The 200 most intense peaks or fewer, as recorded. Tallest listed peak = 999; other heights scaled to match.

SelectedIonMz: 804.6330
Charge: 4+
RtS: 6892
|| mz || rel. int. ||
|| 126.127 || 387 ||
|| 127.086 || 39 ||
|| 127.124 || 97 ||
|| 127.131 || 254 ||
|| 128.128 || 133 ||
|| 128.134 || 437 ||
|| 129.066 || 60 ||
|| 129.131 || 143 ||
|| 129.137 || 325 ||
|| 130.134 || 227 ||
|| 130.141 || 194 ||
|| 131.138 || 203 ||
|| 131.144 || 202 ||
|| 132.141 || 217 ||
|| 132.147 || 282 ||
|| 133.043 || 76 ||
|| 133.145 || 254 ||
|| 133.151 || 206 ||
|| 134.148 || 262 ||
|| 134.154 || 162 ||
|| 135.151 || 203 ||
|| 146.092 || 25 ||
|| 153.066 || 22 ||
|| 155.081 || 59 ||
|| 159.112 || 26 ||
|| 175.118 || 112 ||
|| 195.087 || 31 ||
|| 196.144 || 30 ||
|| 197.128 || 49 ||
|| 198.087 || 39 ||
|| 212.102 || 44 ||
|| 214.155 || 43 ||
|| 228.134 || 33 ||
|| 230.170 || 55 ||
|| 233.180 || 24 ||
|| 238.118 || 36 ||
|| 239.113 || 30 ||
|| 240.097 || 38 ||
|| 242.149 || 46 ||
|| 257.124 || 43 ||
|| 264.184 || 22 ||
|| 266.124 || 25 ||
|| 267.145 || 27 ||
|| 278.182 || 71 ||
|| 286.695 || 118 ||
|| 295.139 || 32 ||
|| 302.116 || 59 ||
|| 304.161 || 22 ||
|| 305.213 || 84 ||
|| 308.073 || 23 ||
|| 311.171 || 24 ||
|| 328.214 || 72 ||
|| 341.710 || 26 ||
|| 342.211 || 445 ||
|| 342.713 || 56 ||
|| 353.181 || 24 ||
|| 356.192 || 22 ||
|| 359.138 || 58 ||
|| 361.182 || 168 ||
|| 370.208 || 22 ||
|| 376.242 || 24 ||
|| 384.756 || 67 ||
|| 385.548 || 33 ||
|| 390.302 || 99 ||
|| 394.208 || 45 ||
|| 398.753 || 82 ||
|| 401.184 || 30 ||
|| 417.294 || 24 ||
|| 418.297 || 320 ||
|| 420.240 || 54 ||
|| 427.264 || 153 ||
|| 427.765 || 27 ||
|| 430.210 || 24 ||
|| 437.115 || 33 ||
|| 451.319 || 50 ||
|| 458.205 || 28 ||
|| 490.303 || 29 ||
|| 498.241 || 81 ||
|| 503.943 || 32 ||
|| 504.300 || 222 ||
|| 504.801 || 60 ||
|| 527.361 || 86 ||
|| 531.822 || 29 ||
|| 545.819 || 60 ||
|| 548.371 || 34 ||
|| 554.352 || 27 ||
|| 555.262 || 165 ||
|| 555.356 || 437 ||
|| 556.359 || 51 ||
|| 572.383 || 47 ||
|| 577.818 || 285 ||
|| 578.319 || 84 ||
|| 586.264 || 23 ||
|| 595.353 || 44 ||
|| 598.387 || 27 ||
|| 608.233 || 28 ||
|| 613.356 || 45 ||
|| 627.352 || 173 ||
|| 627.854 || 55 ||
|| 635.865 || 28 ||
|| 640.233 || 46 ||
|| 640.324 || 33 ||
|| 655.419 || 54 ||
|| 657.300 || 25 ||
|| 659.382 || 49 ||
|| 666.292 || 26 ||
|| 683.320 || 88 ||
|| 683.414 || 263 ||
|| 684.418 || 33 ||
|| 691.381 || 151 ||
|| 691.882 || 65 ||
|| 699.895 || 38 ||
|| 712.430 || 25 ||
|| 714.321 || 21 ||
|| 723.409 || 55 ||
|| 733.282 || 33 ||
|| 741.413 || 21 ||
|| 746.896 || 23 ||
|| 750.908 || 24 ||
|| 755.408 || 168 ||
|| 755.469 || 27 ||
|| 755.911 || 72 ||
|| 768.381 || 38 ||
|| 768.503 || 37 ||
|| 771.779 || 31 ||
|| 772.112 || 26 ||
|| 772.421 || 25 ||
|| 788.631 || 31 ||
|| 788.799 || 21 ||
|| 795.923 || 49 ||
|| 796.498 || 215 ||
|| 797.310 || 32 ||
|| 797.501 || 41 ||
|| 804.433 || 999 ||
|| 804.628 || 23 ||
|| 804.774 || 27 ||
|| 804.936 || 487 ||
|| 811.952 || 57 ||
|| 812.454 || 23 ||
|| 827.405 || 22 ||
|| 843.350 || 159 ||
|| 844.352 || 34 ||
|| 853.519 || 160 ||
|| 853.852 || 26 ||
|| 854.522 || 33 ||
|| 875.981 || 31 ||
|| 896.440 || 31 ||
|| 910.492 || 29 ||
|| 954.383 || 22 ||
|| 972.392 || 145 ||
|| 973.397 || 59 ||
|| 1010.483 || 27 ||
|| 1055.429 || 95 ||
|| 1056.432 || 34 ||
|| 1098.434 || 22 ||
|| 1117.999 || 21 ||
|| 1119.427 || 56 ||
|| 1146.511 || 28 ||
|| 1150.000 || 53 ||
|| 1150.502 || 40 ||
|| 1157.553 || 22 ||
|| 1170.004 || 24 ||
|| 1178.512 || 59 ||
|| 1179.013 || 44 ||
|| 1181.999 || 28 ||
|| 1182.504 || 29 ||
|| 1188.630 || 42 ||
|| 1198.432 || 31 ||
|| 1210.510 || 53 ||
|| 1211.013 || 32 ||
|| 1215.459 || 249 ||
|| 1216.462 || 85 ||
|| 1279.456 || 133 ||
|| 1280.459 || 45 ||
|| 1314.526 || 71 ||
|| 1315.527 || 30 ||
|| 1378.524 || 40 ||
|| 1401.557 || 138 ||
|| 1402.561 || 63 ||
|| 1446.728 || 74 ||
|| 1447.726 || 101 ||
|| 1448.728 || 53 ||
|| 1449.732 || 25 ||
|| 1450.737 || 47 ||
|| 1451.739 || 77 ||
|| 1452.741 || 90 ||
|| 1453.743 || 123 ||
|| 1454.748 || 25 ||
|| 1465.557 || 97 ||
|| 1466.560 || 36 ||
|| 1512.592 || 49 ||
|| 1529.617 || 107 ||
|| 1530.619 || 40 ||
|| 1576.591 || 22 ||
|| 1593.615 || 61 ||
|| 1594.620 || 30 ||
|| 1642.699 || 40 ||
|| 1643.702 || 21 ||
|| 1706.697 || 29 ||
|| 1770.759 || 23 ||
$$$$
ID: [TMTpro]-IHQIGPGM[Oxidation]VQQIQSVC[Carbamidomethyl]M[Oxidation]EC[Carbamidomethyl]QGHGER
Match probability: 0.99
Modifications: a TMTpro tag on the N-terminus, oxidation on M8, carbamidomethylation on C16, oxidation on M17 and carbamidomethylation on C19
Molecular formula: C125[13C]7H216N40[15N]2O43S4
Calculated mass: 3214.5065 Da
Stretches of unproven order: P6-G7
Fragment annotation:
mz,ion
342.211,b3^2+
128.134,reporter
555.356,b2
126.127,reporter
129.137,reporter
418.297,b1
577.818,b8^2+
132.147,reporter
683.414,b3
134.148,reporter
127.131,reporter
133.145,reporter
1215.459,y10-CH4SO
130.134,reporter
504.300,b7^2+
132.141,reporter
796.498,b4
133.151,reporter
131.138,reporter
135.151,reporter
131.144,reporter
130.141,reporter
627.352,b9^2+
755.408,b11^2+
361.182,y3
555.262,y5
134.154,reporter
853.519,b5
843.350,y7
427.264,b5^2+
691.381,b10^2+
972.392,y8
129.131,reporter
1401.557,y12-CH4SO
1279.456,y10
128.128,reporter
175.118,y1
1529.617,y13-CH4SO
390.302,a1
1465.557,y12
127.124,reporter
1055.429,y9-CH4SO
683.320,y6
527.361,a2
1216.462,y10-CH4SO isotope
578.319,b8^2+ isotope
305.213,cleaved tag
398.753,b4^2+
498.241,y4
133.043,Imm-C(cam)
755.911,b11^2+ isotope
278.182,b2^2+
1314.526,y11-CH4SO
691.882,b10^2+ isotope
1402.561,y12-CH4SO isotope
1593.615,y13
504.801,b7^2+ isotope
1178.512,y21-CH4SO^2+
302.116,PGM[Oxidation] internal
155.081,GP internal
973.397,y8 isotope
359.138,GPGM[Oxidation] internal
811.952,b12^2+
342.713,b3^2+ isotope
1119.427,y9
627.854,b9^2+ isotope
655.419,a3
1150.000,y20-CH4SO^2+
1210.510,y21^2+
556.359,b2 isotope
640.233,y10^2+
242.149,QI internal
1280.459,y10 isotope
1179.013,y21-CH4SO^2+ isotope
212.102,GPG internal
257.124,QQ internal
214.155,QI-CO internal
797.501,b4 isotope
1642.699,y14-CH4SO
1378.524,y11
1530.619,y13-CH4SO isotope
1150.502,y20-CH4SO^2+ isotope
127.086,GP-CO internal
768.503,a4
1466.560,y12 isotope
1056.432,y9-CH4SO isotope
844.352,y7 isotope
228.134,VQ internal
684.418,b3 isotope
854.522,b5 isotope
733.282,y12^2+
437.115,C[Carbamidomethyl]M[Oxidation]E internal
1211.013,y21^2+ isotope
797.310,y13^2+
195.087,GH internal
788.631,prec-CH4SO^4+
875.981,b13^2+
1594.620,y13 isotope
401.184,PGM[Oxidation]V internal
1315.527,y11-CH4SO isotope
910.492,b14-H2O^2+
1706.697,y14
1182.504,y20^2+ isotope
1181.999,y20^2+
608.233,y10-CH4SO^2+
427.765,b5^2+ isotope
666.292,y6-NH3
657.300,PGM[Oxidation]VQQ internal
266.124,HQ internal
746.896,b11-NH3^2+
812.454,b12^2+ isotope
1770.759,y15-CH4SO
804.628,prec^4+
308.073,C[Carbamidomethyl]M[Oxidation] internal
304.161,y2
954.383,y8-H2O
370.208,QQI internal
1576.591,y13-NH3
356.192,VQQ internal
788.799,y13-NH3^2+
1643.702,y14-CH4SO isotope
Apparently also in the isolation window: [TMTpro]-DGYQQNFK[TMTpro] (2+), giving y1 451.319, y2 598.387, b3 640.324, y3 712.430, b4 768.381, b5 896.440, b6 1010.483, b7 1157.553, y7 1188.630

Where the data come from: Organism: Homo sapiens. Sample details: method: TMTpro 18-plex, Orbitrap HCD MS2. The proteins underwent trypsin digestion. The data were collected using HCD fragmentation.